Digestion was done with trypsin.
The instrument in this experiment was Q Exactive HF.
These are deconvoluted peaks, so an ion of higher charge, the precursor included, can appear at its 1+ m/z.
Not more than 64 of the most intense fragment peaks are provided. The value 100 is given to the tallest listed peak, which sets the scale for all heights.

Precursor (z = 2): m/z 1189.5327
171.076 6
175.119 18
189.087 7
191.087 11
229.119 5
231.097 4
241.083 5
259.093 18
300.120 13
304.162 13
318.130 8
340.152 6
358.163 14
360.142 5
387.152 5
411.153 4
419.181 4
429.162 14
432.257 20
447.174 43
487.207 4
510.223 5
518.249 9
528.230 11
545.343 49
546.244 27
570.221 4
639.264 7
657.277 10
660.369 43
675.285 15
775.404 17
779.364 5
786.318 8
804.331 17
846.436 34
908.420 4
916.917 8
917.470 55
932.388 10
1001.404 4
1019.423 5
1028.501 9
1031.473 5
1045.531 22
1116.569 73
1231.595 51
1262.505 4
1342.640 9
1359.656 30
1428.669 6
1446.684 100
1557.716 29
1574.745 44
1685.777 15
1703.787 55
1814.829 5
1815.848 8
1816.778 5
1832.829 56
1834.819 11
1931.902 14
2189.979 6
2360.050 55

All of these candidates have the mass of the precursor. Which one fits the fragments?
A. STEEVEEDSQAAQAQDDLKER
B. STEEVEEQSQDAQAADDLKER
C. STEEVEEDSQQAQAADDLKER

(B)
b and y ions that find a matching peak: 18 for A, 28 for B and 23 for C.

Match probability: 99%
Fragment matches: 175.119 y1 | 304.162 y2 | 432.257 y3 | 545.343 y4 | 660.369 y5 | 775.404 y6 | 846.436 y7 | 917.470 y8 | 1045.531 y9 | 1116.569 y10 | 1231.595 y11 | 1359.656 y12 | 1446.684 y13 | 1574.745 y14 | 1703.787 y15 | 1832.829 y16 | 916.917 y16^2+ | 1931.902 y17 | 2189.979 y19 | 189.087 b2 | 318.130 b3 | 447.174 b4 | 546.244 b5 | 675.285 b6 | 804.331 b7 | 932.388 b8 | 1019.423 b9 | 1262.505 b11 | 1028.501 y9-NH3 | 1342.640 y12-NH3 | 1428.669 y13-H2O | 1557.716 y14-NH3 | 779.364 y14-NH3^2+ | 1685.777 y15-H2O | 1814.829 y16-H2O | 171.076 b2-H2O | 300.120 b3-H2O | 429.162 b4-H2O | 528.230 b5-H2O | 657.277 b6-H2O | 786.318 b7-H2O | 1001.404 b9-H2O | 419.181 a4 | 518.249 a5 | 229.119 int(EV) | 231.097 int(TE) | 241.083 int(EE-H2O) | 259.093 int(EE) | 340.152 int(EEV-H2O) | 358.163 int(EEV) | 360.142 int(TEE) | 387.152 int(EEQ) | 487.207 int(EEVE)